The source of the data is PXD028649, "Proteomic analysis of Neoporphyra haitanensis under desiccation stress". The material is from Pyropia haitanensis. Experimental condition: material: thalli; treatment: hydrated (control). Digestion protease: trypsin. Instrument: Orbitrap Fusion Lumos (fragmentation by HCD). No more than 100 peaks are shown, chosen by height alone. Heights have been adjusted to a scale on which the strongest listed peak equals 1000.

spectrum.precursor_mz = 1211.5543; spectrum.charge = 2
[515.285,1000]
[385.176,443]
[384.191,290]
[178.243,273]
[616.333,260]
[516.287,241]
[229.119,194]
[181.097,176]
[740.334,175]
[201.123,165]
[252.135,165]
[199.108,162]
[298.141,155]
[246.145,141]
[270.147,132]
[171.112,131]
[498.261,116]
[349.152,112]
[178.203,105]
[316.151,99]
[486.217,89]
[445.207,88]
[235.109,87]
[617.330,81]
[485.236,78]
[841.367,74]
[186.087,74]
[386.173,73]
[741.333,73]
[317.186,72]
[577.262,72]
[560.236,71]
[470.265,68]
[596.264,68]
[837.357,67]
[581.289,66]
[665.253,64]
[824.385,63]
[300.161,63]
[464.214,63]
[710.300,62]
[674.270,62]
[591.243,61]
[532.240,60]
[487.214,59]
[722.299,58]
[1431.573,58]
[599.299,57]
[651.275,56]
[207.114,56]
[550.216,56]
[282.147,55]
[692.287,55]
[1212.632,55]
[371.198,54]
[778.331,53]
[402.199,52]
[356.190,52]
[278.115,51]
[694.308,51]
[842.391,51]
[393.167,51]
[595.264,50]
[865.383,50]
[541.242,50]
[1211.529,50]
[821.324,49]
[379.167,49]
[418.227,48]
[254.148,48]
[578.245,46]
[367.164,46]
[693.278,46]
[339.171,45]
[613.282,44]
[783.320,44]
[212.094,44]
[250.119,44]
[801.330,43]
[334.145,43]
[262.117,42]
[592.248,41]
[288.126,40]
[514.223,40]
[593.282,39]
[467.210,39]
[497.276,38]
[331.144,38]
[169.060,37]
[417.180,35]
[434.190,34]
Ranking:
1. DISFNYTSTDTADFVETPTANI	very strong
Modifications: none
Calculated monoisotopic mass: 2421.0860 Da
Error: +3.3 ppm
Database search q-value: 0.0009
Measured neutral mass: 2421.094 Da
Residues the ladder does not order: D1-I2, F4-N5, S8-D13, F14-E16, N21-I22
Matched peaks: 515.285 [y5] | 384.191 [internal-PTAN] | 616.333 [y6] | 516.287 [y5 13C] | 229.119 [b2] | 740.334 [b6] | 201.123 [a2] | 252.135 [internal-PTA-18] | 298.141 [b3-18] | 246.145 [y2] | 270.147 [internal-PTA] | 498.261 [y5-17] | 349.152 [internal-SFN] | 316.151 [b3] | 445.207 [b4-18] | 841.367 [b7] | 741.333 [b6 13C] | 317.186 [y3] | 577.262 [b5] | 560.236 [b5-17] | 300.161 [y3-17] | 1431.573 [b13] | 599.299 [y6-17] | 418.227 [y4] | 497.276 [y5-18]